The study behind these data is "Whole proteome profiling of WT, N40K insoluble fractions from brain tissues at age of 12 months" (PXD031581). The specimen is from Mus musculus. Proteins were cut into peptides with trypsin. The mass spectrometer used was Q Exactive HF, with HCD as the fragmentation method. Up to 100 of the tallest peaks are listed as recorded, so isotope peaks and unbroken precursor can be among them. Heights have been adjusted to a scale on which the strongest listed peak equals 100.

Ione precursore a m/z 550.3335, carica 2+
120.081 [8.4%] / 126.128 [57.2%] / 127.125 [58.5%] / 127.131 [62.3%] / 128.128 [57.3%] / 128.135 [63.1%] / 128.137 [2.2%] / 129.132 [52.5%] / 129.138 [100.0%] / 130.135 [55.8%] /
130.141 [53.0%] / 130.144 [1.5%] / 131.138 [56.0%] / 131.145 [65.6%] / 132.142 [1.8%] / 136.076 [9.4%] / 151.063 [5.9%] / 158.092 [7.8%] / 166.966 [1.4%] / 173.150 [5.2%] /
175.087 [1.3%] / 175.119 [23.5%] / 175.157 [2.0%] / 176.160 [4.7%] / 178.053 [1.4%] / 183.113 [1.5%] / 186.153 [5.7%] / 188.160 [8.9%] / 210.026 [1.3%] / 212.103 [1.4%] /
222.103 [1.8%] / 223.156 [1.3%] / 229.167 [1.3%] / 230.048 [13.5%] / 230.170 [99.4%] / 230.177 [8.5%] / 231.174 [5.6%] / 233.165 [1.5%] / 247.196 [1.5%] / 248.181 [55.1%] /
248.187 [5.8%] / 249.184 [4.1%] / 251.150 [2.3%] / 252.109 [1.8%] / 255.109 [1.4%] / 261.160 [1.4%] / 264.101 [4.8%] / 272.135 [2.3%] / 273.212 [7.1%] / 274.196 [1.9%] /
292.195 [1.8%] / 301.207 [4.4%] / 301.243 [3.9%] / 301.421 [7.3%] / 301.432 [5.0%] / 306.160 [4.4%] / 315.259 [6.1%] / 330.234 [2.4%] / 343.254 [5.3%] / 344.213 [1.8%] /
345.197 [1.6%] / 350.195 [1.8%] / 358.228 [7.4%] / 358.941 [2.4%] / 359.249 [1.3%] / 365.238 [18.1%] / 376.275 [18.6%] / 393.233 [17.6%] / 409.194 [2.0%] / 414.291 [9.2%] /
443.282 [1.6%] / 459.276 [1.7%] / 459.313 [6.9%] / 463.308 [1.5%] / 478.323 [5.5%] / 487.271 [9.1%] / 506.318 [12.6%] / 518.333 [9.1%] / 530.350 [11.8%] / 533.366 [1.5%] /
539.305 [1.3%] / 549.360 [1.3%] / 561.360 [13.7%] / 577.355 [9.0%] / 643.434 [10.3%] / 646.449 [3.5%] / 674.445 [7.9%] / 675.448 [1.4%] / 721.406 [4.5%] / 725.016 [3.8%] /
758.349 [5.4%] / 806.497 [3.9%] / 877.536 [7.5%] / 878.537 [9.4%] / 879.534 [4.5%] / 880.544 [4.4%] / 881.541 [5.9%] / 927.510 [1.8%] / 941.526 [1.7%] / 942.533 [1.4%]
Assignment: (tmt)-ALFLHNR - 85%
Formula: C48[13C]4H83N14[15N]O11; Monoisotopic mass: 1098.6501 Da; Intensity explained: 69%; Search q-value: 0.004; Organism: Mus musculus; Neutral mass: 1098.652 Da; Stretches of unproven order: H5-N6
Assigned peaks:
immonium F 120.08
reporter 126.13
reporter 127.13
reporter 127.13
reporter 128.13
reporter 128.14
reporter 128.14
reporter 129.13
reporter 129.14
reporter 130.14
reporter 130.14
reporter 130.14
reporter 131.14
reporter 131.15
reporter iso1 132.14
y1-NH3 158.09
y1 175.12
whole tag 230.17
whole tag iso1 231.17
y2-NH3 272.14
a1 273.21
b1 301.21
y3-NH3 409.19
b2 414.29
a3 533.37
y4 539.31
b3 561.36
a4 646.45
b4 674.45
b4 iso1 675.45